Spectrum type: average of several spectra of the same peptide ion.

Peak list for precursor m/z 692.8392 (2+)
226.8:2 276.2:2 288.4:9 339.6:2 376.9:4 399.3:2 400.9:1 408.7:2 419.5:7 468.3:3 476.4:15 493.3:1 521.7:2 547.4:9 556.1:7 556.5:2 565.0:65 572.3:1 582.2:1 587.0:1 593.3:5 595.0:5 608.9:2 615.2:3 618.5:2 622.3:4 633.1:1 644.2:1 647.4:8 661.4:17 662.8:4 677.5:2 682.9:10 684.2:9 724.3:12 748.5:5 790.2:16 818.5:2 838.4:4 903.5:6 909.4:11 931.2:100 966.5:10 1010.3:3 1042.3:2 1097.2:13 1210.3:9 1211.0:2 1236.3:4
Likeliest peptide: C[Pyro-carbamidomethyl]LPQLENAGMLR [firm]
Modified residues: cyclised carbamidomethylation on C1 | Matched intensity: 48% | Protein: Ribosome-binding ATPase YchF (ychF, P0ABU2) | Position in protein: 168-179 | Taxon: Escherichia coli | Order not shown by the fragments: C1-L2, P3-Q4
Interpreted peaks: 288.4 y2+; 419.5 y3+; 476.4 y4+; 547.4 y5+; 565.0 y10++; 661.4 y6+; 684.2 precursor-H2O++; 724.3 b6+; 790.2 y7+; 838.4 b7+; 903.5 y8+; 909.4 b8+; 966.5 b9+; 1210.3 b11+

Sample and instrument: Species sampled: Escherichia coli. Fragmentation technique: CID. Low-resolution MS/MS; allow 0.5 m/z on fragment masses.